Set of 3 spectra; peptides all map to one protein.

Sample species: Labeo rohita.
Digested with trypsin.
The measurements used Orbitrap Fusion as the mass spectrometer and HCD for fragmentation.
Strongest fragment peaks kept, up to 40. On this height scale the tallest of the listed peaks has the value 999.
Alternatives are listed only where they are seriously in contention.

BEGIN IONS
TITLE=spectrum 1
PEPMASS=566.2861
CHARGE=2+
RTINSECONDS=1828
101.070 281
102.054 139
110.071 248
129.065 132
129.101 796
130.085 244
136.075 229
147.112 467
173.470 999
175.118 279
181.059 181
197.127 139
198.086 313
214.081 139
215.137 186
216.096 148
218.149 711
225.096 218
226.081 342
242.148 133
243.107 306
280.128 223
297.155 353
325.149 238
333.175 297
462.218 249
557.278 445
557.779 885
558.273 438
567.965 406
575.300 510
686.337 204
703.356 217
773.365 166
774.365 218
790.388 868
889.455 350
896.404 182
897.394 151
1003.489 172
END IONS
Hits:
1. QNVSQLEDAK, 99%
Annotation:
- 101.070: a1
- 102.054: E immonium
- 129.101: y1-H2O
- 130.085: y1-NH3
- 147.112: y1
- 198.086: int. SQ-H2O
- 216.096: int. SQ
- 218.149: y2
- 225.096: b2-H2O
- 226.081: b2-NH3
- 242.148: int. QL
- 243.107: b2
- 325.149: b3-NH3
- 333.175: y3
- 462.218: y4
- 557.278: precursor-H2O++
- 558.273: y5-NH3
- 575.300: y5
- 686.337: y6-NH3
- 703.356: y6
- 773.365: y7-NH3
- 790.388: y7
- 889.455: y8
- 896.404: b8-H2O
- 897.394: b8-NH3
- 1003.489: y9

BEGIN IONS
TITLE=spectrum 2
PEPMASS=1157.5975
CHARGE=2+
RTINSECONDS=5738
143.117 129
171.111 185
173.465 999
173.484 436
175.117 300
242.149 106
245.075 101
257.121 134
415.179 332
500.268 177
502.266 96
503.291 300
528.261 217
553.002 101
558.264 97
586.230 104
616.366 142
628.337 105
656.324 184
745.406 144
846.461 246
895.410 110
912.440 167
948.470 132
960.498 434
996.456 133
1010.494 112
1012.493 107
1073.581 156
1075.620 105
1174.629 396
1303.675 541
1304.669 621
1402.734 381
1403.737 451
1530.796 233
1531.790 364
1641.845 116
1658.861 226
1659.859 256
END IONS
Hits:
1. AVEDLQQQVETLNTELSQLR, 99%
Annotation:
- 143.117: a2
- 171.111: b2
- 175.117: y1
- 242.149: int. LQ
- 245.075: int. ED
- 257.121: int. QQ
- 415.179: b4
- 500.268: a5
- 503.291: y4
- 528.261: b5
- 616.366: y5
- 656.324: b6
- 745.406: y6
- 846.461: y7
- 895.410: b8-NH3
- 912.440: b8
- 960.498: y8
- 1073.581: y9
- 1174.629: y10
- 1303.675: y11
- 1304.669: y11 isotope
- 1402.734: y12
- 1403.737: y12 isotope
- 1530.796: y13
- 1531.790: y13 isotope
- 1641.845: y14-NH3
- 1658.861: y14
- 1659.859: y14 isotope

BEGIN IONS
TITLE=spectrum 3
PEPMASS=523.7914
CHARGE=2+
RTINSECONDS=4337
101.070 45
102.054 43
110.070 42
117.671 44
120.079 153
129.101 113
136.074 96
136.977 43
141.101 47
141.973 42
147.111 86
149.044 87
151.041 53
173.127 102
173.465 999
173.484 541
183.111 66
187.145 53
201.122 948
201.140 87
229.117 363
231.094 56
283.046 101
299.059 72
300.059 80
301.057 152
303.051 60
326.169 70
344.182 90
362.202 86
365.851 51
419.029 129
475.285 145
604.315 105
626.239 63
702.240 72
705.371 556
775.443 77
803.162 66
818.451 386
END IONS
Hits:
1. DLLTELQSK, 98%
Annotation:
- 101.070: Q immonium
- 102.054: E immonium
- 129.101: y1-H2O
- 147.111: y1
- 201.122: a2
- 229.117: b2
- 231.094: int. TE
- 344.182: y6-H2O++
- 362.202: y3
- 475.285: y4
- 604.315: y5
- 705.371: y6
- 818.451: y7

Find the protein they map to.
Kinectin-like isoform X2 (ROHU_037299, A0A498LSE6).